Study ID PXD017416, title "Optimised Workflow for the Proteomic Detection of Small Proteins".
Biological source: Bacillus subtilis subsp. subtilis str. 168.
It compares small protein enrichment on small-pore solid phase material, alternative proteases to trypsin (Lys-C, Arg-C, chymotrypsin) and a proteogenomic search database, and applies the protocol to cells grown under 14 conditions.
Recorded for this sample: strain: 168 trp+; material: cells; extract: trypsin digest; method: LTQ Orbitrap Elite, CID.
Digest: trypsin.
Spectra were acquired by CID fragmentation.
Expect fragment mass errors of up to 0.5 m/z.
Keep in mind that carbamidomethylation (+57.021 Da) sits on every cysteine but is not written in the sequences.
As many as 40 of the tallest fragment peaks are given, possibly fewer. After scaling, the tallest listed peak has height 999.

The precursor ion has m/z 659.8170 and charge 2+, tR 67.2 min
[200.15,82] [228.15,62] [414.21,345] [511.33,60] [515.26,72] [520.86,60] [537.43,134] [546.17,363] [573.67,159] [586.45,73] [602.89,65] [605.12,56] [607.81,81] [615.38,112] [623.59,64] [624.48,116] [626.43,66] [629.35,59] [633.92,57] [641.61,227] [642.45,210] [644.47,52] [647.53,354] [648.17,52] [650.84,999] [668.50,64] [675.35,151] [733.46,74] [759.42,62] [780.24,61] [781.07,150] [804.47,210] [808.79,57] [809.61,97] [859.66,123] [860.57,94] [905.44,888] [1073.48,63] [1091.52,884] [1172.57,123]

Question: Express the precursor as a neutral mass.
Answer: 1317.619 Da = 2 × (m/z − 1.00728).

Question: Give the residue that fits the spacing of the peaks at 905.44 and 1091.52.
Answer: Observed 186.08, residue mass 186.08, matched to tryptophan (W).

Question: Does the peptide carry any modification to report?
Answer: No modifications to list.

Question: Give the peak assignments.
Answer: y6 675.35, y7 804.47, y8 905.44, y9 1091.52, y9^2+ 546.17, y10^2+ 602.89, b2 228.15, b3 414.21, b4 515.26, b5 644.47, b10 1172.57, y9-H2O 1073.48, y9-H2O^2+ 537.43, b5-H2O 626.43, a2 200.15, p-H2O^2+ 650.84

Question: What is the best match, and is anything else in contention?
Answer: NLWTENDEGIK
How sure: near certain

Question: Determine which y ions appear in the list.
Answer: y6, y7, y8, y9 and y10.

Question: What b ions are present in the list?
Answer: b2, b3, b4, b5 and b10.

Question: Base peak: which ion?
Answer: m/z 650.84 = p-H2O^2+; the whole peptide after loss of water.

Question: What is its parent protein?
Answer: ATP-dependent DNA helicase PcrA (pcrA, O34580), residues 310 to 320.